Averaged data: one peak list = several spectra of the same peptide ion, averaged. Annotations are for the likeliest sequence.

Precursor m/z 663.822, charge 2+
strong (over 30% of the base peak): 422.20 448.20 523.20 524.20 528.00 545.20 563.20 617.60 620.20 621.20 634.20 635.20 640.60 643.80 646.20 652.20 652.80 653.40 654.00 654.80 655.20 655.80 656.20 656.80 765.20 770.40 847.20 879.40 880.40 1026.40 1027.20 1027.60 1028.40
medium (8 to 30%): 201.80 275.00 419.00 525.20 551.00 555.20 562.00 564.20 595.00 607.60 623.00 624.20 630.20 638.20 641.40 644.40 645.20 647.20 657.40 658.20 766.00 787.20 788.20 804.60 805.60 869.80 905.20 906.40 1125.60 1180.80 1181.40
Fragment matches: 275.00 y2 +QK | 422.20 y3 +M(ox) | 523.20 y4 +T | 652.20 y5 +E | 765.20 y6 +L | 879.40 y7 +N | 1026.40 y8 +F | 1125.60 y9 +V | 563.20 y9(2+) | 620.20 y10(2+) +N | 448.20 b4 | 654.80 prec-H2O(2+) | 880.40 y7+i
Potential peptides:
1. SNVFNLETM(ox)QK | confident, 99%
Mods: oxidation on M9; Bonds covered: 9 of 10; Residues the ladder does not order: Q10-K11

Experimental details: The sample analysed here came from Danio rerio. Spectra were acquired by CID fragmentation. Low-resolution MS/MS; allow 0.5 m/z on fragment masses.